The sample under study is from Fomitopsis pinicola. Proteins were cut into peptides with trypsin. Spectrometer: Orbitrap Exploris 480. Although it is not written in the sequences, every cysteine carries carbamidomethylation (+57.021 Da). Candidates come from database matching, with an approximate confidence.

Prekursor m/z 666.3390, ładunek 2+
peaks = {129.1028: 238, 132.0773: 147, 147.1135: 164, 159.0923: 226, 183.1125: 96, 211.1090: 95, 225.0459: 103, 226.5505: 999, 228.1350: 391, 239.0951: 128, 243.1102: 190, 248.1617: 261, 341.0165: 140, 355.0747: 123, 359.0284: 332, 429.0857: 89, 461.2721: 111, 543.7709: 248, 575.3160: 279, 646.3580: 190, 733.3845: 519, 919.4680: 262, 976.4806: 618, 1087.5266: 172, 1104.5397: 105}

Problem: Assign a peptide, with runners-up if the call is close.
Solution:
  LNQGWSANNVTK: 0.99

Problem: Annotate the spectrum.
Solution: 129.1028 -> y1-H2O | 147.1135 -> y1 | 159.0923 -> imm W | 211.1090 -> b2-NH3 | 228.1350 -> b2 | 243.1102 -> int NQ | 248.1617 -> y2 | 461.2721 -> y4 | 543.7709 -> y10-H2O++ | 575.3160 -> y5 | 646.3580 -> y6 | 733.3845 -> y7 | 919.4680 -> y8 | 976.4806 -> y9 | 1087.5266 -> y10-NH3 | 1104.5397 -> y10

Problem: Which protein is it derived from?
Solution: Translocase of outer membrane 40 kDa subunit (DAEQUDRAFT_812314, A0A165PFN3, Daedalea quercina), residues 129 to 140 (not unique: other genes encoding it, 1).

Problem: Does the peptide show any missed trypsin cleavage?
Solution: Zero missed sites.